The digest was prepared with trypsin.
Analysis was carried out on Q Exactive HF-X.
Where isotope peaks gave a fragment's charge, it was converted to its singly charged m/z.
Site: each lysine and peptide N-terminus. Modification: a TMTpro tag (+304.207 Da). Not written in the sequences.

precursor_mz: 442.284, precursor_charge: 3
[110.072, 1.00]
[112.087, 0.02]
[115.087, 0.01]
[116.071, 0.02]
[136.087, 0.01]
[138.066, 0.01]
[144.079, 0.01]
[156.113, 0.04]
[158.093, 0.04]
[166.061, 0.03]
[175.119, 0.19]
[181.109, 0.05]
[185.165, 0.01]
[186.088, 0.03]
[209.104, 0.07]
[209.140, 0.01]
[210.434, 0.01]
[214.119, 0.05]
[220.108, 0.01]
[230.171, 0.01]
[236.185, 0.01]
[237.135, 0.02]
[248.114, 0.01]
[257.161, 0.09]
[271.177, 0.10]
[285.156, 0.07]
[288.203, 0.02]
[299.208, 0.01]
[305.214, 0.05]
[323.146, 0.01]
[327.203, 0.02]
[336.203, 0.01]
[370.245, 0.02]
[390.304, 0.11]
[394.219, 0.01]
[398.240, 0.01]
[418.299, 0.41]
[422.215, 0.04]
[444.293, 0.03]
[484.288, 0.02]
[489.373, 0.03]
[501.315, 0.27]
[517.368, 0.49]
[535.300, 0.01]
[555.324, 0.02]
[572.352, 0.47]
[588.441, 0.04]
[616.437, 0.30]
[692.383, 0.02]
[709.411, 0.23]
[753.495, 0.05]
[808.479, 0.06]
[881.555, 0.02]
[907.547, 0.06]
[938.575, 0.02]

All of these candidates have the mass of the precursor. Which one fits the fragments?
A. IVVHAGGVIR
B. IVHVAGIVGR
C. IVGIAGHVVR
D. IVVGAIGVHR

A, namely IVVHAGGVIR. Matches (b and y ions) = 14 for A, 10 for B, 5 for C and 7 for D.

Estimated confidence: 99%
Fragment ions: H immonium = 110.072; R-NH3 immonium = 112.087; y1-NH3 = 158.093; y1 = 175.119; internal HA-CO = 181.109; internal AGG = 186.088; internal HA = 209.104; internal VH-CO = 209.140; internal GGV = 214.119; internal VH = 237.135; y2-NH3 = 271.177; internal AGGV = 285.156; y2 = 288.203; whole tag = 305.214; internal HAGG = 323.146; internal GGVI = 327.203; internal VVH = 336.203; y3-NH3 = 370.245; a1 = 390.304; b1 = 418.299; y4 = 444.293; y5-NH3 = 484.288; a2 = 489.373; y5 = 501.315; b2 = 517.368; y6-NH3 = 555.324; y6 = 572.352; a3 = 588.441; b3 = 616.437; y7-NH3 = 692.383; y7 = 709.411; b4 = 753.495; y8 = 808.479; b6 = 881.555; y9 = 907.547; b7 = 938.575